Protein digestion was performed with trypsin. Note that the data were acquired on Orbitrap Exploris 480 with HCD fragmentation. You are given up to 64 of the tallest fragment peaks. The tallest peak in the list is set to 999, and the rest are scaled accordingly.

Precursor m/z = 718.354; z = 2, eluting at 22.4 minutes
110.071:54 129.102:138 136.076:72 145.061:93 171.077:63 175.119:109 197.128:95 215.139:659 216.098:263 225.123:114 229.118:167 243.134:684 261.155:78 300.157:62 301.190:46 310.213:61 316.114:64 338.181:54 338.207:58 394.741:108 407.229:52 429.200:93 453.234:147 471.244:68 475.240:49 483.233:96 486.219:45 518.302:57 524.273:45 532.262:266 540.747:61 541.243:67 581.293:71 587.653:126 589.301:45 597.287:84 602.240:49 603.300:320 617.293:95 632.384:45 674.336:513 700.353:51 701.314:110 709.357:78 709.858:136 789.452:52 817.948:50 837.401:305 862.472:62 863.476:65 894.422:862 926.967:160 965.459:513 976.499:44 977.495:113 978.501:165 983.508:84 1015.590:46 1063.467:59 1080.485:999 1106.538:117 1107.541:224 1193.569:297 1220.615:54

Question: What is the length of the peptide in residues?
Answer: 13 residues long.

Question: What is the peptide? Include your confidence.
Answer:
- ELIDAGYAAGHYR - high

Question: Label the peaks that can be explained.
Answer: 110.071 = imm(H) | 136.076 = imm(Y) | 175.119 = y(1) | 215.139 = a(2) | 225.123 = b(2)-H2O | 229.118 = internal ID | 243.134 = b(2) | 300.157 = internal IDA | 338.181 = y(2) | 338.207 = b(3)-H2O | 453.234 = b(4)-H2O | 471.244 = b(4) | 475.240 = y(3) | 483.233 = y(9)^2+ | 524.273 = b(5)-H2O | 532.262 = y(4) | 540.747 = y(10)^2+ | 581.293 = b(6)-H2O | 597.287 = y(11)^2+ | 603.300 = y(5) | 674.336 = y(6) | 837.401 = y(7) | 894.422 = y(8) | 965.459 = y(9) | 1063.467 = y(10)-NH3 | 1080.485 = y(10) | 1193.569 = y(11)

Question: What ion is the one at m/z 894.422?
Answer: m/z 894.422 = y(8); the last 8 residues (GYAAGHYR), charge 1+.

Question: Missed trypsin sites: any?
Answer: Missed sites: 0.

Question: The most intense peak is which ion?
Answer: m/z 1080.485 represents y(10), namely the last 10 residues (DAGYAAGHYR), charge 1+.